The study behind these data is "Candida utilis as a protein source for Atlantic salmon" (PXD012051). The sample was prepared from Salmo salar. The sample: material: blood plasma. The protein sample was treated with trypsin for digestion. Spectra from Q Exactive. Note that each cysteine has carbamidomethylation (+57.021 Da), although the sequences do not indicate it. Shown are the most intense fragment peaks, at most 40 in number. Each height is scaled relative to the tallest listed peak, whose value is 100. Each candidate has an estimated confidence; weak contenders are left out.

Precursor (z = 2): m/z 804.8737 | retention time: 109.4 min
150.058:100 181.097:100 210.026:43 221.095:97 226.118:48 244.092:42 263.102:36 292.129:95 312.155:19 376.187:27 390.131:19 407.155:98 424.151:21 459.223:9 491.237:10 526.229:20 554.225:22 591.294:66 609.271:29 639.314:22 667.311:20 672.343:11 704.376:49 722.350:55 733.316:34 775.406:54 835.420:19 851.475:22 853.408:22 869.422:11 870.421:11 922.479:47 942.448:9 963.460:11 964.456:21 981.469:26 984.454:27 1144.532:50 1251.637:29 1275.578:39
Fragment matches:
150.058 y1
407.155 b3
221.095 y2
292.129 b2
1144.532 b9
244.092 int QD
1275.578 b10
263.102 int DF
376.187 int DFL
981.469 b8
639.314 a5
554.225 b4
424.151 int EYM
667.311 b5
526.229 a4
390.131 b3-NH3
963.460 b8-H2O
491.237 b8²⁺
942.448 y8
Potential peptides:
- YQDFLGKEYMIAM, confident, 99%
Chemical formula: C74H109N15O21S2
Monoisotopic mass: 1607.7364 Da
Error: -2.2 ppm
Cleavages seen: 9 of 12
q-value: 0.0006
Order not shown by the fragments: Y1-Q2, G6-E8